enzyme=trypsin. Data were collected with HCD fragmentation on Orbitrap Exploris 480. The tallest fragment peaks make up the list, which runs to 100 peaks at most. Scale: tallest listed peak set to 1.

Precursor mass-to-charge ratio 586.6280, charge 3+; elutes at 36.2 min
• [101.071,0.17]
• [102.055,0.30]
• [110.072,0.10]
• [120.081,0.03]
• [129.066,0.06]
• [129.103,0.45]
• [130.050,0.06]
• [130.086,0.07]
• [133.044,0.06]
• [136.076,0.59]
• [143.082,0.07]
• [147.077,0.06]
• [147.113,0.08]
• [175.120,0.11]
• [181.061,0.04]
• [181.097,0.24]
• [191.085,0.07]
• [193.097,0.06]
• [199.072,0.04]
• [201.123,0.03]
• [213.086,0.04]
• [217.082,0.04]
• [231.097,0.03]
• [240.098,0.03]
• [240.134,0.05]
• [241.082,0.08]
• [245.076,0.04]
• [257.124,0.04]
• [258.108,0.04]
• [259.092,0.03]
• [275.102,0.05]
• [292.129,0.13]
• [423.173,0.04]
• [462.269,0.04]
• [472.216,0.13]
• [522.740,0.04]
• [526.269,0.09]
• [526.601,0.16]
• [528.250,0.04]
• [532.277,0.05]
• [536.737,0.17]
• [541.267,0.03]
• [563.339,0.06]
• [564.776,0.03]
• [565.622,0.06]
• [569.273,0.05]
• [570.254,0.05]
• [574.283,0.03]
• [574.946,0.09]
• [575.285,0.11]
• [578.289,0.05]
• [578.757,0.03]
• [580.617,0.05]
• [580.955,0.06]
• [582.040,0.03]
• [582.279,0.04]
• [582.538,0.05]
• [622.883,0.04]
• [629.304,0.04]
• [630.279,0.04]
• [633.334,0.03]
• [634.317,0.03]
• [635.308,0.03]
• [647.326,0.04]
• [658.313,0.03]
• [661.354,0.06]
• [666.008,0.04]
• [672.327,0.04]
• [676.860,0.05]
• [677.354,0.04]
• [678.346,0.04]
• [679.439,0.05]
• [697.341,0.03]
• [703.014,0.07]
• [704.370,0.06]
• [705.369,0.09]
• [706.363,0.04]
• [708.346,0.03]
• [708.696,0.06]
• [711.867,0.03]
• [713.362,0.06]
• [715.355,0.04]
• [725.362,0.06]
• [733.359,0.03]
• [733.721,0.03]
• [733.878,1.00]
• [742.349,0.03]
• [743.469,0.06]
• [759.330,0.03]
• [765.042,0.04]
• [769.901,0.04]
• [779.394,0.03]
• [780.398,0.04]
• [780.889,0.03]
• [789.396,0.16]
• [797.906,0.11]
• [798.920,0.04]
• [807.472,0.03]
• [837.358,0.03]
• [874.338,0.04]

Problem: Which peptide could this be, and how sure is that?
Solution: YQGGSALRGPHGDVSTR
Confidence: 0.99

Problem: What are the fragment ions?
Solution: y1 at 175.120, y4 at 462.269, y6 at 634.317, y12²⁺ at 633.334, y13²⁺ at 676.860, y14²⁺ at 705.369, y15²⁺ at 733.878, y16²⁺ at 797.906, b2 at 292.129, y10-H2O²⁺ at 532.277, y15-NH3²⁺ at 725.362, y16-NH3²⁺ at 789.396, b2-NH3 at 275.102, precursor-H2O³⁺ at 580.617, precursor-NH3³⁺ at 580.955, immonium Q at 101.071, immonium H at 110.072, immonium Y at 136.076

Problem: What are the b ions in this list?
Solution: b2.

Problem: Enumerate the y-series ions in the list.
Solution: y1, y4, y6, y12, y13, y14, y15 and y16.

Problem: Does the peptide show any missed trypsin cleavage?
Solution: 1 in total, after R8.

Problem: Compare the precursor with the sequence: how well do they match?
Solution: Using the theoretical m/z of 586.6274, one obtains an error of +1.0 ppm.